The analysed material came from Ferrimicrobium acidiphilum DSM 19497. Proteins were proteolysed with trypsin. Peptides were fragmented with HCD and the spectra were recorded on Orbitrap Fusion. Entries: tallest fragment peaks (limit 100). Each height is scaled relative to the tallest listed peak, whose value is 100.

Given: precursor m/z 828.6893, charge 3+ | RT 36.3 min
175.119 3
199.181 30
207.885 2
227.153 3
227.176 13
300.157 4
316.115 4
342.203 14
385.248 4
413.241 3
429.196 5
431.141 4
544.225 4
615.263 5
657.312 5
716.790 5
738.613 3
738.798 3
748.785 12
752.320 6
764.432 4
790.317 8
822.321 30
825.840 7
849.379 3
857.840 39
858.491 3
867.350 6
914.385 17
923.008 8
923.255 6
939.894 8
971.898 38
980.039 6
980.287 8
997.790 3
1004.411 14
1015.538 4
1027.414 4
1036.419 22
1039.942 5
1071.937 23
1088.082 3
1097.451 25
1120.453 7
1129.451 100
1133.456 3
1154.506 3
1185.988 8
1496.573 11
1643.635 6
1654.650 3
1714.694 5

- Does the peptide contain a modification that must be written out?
  Reportable modification: yes; oxidation on M12.

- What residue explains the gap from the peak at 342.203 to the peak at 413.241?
  With a residue mass of 71.037, alanine (A) matches the gap of 71.038.

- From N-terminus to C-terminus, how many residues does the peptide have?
  21 amino acid residues.

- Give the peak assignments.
  1129.451 y19++, 857.840 y14++, 971.898 y16++, 822.321 y13++, 199.181 a2, 1097.451 y19-CH4SO++, 1071.937 y18++, 1036.419 y17++, 914.385 y15++, 1004.411 y8, 342.203 b3, 227.176 b2, 748.785 y12++, 1496.573 y12, 939.894 y16-CH4SO++, 1185.988 y20++, 790.317 y13-CH4SO++, 1120.453 y19-H2O++, 825.840 y14-CH4SO++, 1643.635 y13, 867.350 y7, 752.320 y6, 1714.694 y14, 1039.942 y18-CH4SO++, 716.790 y12-CH4SO++, 657.312 b6, 1027.414 y17-H2O++, 316.115 int. DAE, 300.157 int. LDA, 431.141 int. DAED, 385.248 a4, 175.119 y1, 1133.456 y9, 413.241 b4

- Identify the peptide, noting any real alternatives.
  LLDAEDLAFSEM[+15.9949]EHDFEEGDR
ID confidence: 0.99

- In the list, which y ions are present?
  y1, y6, y7, y8, y9, y12, y13, y14, y15, y16, y17, y18, y19 and y20.

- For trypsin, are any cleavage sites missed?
  It has none.